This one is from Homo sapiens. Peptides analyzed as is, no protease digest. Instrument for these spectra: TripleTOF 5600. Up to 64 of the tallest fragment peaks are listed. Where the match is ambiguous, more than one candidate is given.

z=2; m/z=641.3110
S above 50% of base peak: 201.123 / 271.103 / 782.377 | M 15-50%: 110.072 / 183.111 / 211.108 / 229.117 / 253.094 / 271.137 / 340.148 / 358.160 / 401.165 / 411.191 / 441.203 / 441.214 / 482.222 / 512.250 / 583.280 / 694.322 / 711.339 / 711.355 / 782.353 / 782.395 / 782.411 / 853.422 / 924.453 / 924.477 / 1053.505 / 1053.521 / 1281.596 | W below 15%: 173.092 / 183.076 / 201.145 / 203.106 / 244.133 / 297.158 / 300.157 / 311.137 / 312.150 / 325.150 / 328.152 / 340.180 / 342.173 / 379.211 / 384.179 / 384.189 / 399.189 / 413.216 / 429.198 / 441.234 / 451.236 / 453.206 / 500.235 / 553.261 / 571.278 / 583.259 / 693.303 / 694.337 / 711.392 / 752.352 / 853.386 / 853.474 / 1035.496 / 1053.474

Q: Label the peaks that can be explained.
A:
- 271.103: y2 +HD
- 384.189: y3 +I
- 441.214: y4 +G
- 512.250: y5 +A
- 583.280: y6 +A
- 711.339: y7 +Q
- 782.377: y8 +A
- 853.422: y9 +A
- 924.453: y10 +A
- 1053.505: y11 +E
- 229.117: b2 +EV
- 358.160: b3 +E
- 429.198: b4 +A
- 500.235: b5 +A
- 571.278: b6 +A
- 253.094: y2-H2O
- 694.322: y7-NH3
- 1035.496: y11-H2O
- 211.108: b2-H2O
- 340.148: b3-H2O
- 411.191: b4-H2O
- 482.222: b5-H2O
- 553.261: b6-H2O
- 752.352: b8-H2O
- 201.123: a2
- 300.157: internal VEA
- 379.211: internal AGIH
- 110.072: immonium H

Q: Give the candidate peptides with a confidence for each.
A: EVEAAAQAAGIHD
Assignment confidence: 99%
Next best: none in contention

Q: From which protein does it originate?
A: ATP-binding cassette sub-family B member 6 (ABCB6, Q9NP58), residues 695 to 707.

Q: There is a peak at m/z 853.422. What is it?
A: The ion y9 accounts for m/z 853.422: the last 9 residues (AAQAAGIHD), charge 1+.

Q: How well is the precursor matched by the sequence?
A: The deviation from the calculated m/z of 641.3071 is +6.0 ppm.